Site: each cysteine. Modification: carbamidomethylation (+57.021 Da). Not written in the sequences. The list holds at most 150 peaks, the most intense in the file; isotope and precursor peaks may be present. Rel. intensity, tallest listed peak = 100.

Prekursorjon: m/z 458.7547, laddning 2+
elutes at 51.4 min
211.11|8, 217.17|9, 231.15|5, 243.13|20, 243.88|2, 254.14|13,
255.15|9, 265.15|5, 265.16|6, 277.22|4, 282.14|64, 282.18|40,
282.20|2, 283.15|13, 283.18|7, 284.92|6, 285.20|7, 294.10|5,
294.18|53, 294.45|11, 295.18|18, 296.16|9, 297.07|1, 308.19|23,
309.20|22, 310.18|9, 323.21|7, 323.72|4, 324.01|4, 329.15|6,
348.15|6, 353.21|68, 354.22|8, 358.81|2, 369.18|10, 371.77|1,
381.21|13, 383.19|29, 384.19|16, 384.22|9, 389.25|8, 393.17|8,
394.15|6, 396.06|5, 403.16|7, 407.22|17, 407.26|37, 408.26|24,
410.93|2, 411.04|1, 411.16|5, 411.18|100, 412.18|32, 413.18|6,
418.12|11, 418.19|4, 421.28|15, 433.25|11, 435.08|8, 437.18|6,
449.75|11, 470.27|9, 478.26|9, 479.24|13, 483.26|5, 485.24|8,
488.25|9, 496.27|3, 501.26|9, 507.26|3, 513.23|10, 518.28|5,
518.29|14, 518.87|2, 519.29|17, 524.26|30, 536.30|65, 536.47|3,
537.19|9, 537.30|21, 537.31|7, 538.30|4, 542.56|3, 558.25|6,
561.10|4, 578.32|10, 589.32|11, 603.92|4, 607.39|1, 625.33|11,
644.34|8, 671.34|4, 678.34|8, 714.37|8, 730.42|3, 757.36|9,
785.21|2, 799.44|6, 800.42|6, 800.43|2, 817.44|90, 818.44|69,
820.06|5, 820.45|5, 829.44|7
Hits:
* VN(-nh3)LAELFK	low
Neutral mass: 915.495 Da
Fragment matches:
m/z 282.14: int N(-nh3)LA
m/z 282.18: a3
m/z 283.15: int N(-nh3)LA 13C
m/z 283.18: a3 13C
m/z 294.18: y2
m/z 295.18: y2 13C
m/z 310.18: b3
m/z 353.21: a4
m/z 354.22: a4 13C
m/z 381.21: b4
m/z 407.26: y3
m/z 411.18: int N(-nh3)LAE
m/z 412.18: int N(-nh3)LAE 13C
m/z 449.75: prec-18^2
m/z 518.29: y4-18
m/z 536.30: y4
m/z 799.44: y7-18
m/z 800.42: y7-17
m/z 800.43: y7-18 13C
m/z 817.44: y7
m/z 818.44: y7 13C

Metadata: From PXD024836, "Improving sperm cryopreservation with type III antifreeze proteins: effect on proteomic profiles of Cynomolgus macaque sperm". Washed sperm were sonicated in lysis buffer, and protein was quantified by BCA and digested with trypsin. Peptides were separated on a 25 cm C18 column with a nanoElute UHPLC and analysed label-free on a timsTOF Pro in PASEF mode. The sample: organism: Macaca fascicularis; material: sperm. The proteins had been digested by trypsin. Measurements were performed with timsTOF Pro as the instrument.